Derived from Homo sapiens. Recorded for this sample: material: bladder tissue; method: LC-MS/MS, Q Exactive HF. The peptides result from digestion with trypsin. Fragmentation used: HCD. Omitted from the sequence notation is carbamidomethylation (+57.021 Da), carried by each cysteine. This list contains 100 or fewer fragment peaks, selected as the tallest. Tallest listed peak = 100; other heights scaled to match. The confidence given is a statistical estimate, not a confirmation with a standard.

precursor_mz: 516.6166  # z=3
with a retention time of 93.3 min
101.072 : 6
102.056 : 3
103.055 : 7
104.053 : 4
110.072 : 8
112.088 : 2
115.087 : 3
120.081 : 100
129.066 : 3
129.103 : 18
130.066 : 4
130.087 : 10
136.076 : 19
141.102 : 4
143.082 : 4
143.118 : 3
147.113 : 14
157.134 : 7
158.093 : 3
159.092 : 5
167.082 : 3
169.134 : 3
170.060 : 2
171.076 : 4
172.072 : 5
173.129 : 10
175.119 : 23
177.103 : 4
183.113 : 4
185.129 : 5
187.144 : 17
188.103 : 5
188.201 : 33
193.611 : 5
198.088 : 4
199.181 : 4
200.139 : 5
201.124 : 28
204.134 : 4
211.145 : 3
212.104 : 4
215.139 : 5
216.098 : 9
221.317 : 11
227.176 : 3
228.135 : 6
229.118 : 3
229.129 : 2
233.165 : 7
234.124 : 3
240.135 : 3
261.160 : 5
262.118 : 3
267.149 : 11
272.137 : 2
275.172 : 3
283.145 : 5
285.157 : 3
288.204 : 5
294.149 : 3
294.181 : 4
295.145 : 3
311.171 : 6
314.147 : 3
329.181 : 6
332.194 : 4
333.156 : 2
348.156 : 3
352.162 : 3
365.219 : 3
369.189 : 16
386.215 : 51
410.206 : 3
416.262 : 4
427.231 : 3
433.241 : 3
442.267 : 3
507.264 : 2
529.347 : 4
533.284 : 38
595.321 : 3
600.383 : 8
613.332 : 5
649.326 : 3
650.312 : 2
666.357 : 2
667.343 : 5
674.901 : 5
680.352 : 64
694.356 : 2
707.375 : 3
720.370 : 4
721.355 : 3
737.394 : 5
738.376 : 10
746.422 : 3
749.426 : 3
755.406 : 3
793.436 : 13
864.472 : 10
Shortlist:
- NTLLNGAAIFFPNR - high
Calculated mass: 1546.8256 Da; Precursor mass error: +1.5 ppm; Intensity explained: 62%; Bond coverage: 10 of 13; Source protein: Zinc finger ZZ-type and EF-hand domain-containing protein 1 (ZZEF1, O43149); Protein positions: 858-871; Protein's organism: Homo sapiens; Order not shown by the fragments: N1-T2, N5-G6, P12-N13
Matched peaks: immonium F 120.08, y5 680.35, y3 386.22, y4 533.28, y1 175.12, int. TL-28 187.14, y3-17 369.19, y6 793.44, y4^2 267.15, y7 864.47, b8-17 738.38, b2 216.10, int. AI-28 157.13, int. IF-28 233.17, b3 329.18, int. LN 228.14, int. GA-28 101.07, b3-18 311.17, int. NG 172.07, a2 188.10, b8-18 737.39, int. IF 261.16, int. LN-28 200.14, y3^2 193.61, b6 613.33, b7-17 667.34, int. TL 215.14, int. AI 185.13, int. AA 143.08, int. LL-28 199.18, b2-18 198.09, int. AIF 332.19, int. PN 212.10, int. NGAA 314.15, y1-17 158.09, b8 755.41, int. FF 295.15, int. GA 129.07, int. LL 227.18, b4 442.27, b6-18 595.32, int. LNG 285.16, int. AA-28 115.09, y2-17 272.14, immonium R-17 112.09, b7-18 666.36